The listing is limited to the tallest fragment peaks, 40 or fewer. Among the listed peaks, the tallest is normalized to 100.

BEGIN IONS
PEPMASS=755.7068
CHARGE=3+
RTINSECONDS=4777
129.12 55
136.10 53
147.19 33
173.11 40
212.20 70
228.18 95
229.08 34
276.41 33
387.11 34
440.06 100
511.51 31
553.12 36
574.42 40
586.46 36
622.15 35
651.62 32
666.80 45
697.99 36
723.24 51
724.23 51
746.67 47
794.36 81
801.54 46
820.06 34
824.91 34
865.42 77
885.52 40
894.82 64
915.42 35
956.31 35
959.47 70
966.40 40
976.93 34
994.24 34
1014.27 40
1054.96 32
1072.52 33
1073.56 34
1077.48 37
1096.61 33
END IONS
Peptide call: LNYEPNIDLVQTAATSMQEK
P(correct): 0.99
Mods: none; Calculated mass: 2264.0995 Da; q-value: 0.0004
Peak annotations:
* 228.18 = b2
* 794.36 = y7
* 865.42 = y8
* 959.47 = b8
* 129.12 = y1-H2O
* 136.10 = imm Y
* 723.24 = y6
* 966.40 = y9
* 586.46 = b10^2+
* 622.15 = y5
* 824.91 = y15^2+
* 147.19 = y1
* 1072.52 = b9

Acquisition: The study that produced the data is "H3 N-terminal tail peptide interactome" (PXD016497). The sample analysed here came from Xenopus laevis. Sample details: material: egg extract; extract: biotinylated H3.3 N-terminal tail peptide pull-down, streptavidin beads. Proteolysis: trypsin. Acquisition details: instrument Orbitrap Fusion, fragmentation HCD. Fragment tolerance: 0.5 m/z.